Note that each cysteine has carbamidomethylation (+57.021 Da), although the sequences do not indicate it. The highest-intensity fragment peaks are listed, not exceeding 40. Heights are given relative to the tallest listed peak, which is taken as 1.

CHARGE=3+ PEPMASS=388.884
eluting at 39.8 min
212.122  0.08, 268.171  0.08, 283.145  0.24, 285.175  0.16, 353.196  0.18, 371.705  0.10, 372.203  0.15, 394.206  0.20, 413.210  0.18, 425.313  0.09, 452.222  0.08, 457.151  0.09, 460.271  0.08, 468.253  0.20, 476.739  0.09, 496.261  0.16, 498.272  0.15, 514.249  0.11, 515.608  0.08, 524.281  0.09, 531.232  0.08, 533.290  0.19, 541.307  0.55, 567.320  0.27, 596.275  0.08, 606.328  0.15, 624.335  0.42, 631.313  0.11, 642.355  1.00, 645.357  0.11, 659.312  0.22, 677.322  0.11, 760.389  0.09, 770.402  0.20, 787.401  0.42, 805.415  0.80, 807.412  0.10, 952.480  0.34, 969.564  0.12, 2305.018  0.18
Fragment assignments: 541.307 y5 | 642.355 y6 +T | 805.415 y7 +Y | 952.480 y8 +F | 476.739 y8(2+) | 533.290 y9(2+) +L | 624.335 b5 | 353.196 y3-H2O | 524.281 y5-NH3 | 787.401 y7-H2O | 394.206 y7-H2O(2+) | 606.328 b5-H2O
Match: VLFYTGLSHK (0.99)
Elemental formula: C56H85N13O14
Calculated mass: 1163.6339 Da
Cleavages seen: 5 of 9
Precursor neutral mass: 1163.630 Da
Residues the ladder does not order: G6-K10

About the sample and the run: The protease used was trypsin. MS used: timsTOF Pro.